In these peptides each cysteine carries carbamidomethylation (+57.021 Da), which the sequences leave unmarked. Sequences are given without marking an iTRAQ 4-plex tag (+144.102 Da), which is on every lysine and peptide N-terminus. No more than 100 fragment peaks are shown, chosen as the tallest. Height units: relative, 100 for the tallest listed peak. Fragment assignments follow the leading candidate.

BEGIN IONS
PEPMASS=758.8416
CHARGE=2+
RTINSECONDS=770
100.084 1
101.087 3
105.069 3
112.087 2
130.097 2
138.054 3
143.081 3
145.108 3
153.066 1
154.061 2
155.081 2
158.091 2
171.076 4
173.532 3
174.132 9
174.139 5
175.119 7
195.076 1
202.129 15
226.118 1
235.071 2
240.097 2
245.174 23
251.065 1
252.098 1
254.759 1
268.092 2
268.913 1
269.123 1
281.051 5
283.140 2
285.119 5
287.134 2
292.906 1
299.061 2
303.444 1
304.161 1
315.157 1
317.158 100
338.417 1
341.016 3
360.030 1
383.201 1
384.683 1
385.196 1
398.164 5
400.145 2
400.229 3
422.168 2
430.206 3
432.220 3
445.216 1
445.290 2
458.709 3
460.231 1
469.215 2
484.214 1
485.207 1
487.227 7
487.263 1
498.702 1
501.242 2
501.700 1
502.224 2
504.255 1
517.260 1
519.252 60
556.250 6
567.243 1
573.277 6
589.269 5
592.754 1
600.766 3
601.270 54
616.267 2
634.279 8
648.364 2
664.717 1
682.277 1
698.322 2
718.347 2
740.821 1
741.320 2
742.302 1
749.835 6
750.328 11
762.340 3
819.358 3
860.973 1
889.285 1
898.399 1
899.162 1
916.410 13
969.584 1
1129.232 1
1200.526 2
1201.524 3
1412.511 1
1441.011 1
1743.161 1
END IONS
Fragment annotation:
- y1 +R, 175.119
- y2 +E, 304.161
- y3 +Q, 432.220
- y4 +S, 519.252
- y5 +D, 634.279
- y6 +Q, 762.340
- y7 +G, 819.358
- y8 +P, 916.410
- y8^2, 458.709
- y11 +P[Oxidation]GN, 1200.526
- y11^2, 600.766
- b1 +G, 202.129
- b2 +D, 317.158
- b3 +P[Oxidation], 430.206
- b4 +G, 487.227
- b5 +N, 601.270
- b6 +P, 698.322
- y1-NH3, 158.091
- y2-NH3, 287.134
- y4-H2O, 501.242
- y4-NH3, 502.224
- y5-H2O, 616.267
- y8-H2O, 898.399
- b4-H2O, 469.215
- a5, 573.277
- prec-H2O^2, 749.835
- prec-NH3^2, 750.328
- internal P[Oxidation]G-CO, 143.081
- internal PG, 155.081
- internal P[Oxidation]G, 171.076
- internal GNP, 269.123
- internal PGQ, 283.140
- internal P[Oxidation]GN, 285.119
- internal PGQD, 398.164
- internal DP[Oxidation]GN, 400.145
- immonium R-NH3, 112.087
- whole tag, 145.108
- y11 iso1, 1201.524
Peptide candidates: {"GDP[Oxidation]GNPGQDSQER": 0.90}
Precursor mass error: +1.0 ppm | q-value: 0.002

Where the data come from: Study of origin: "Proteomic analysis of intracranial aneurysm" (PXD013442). Organism of origin: Homo sapiens. Recorded for this sample: material: brain vessel tissue; groups in itraq mix: control and three intracranial aneurysm subgroups (pooled). Digest: trypsin. Acquisition details: instrument LTQ Orbitrap, fragmentation HCD.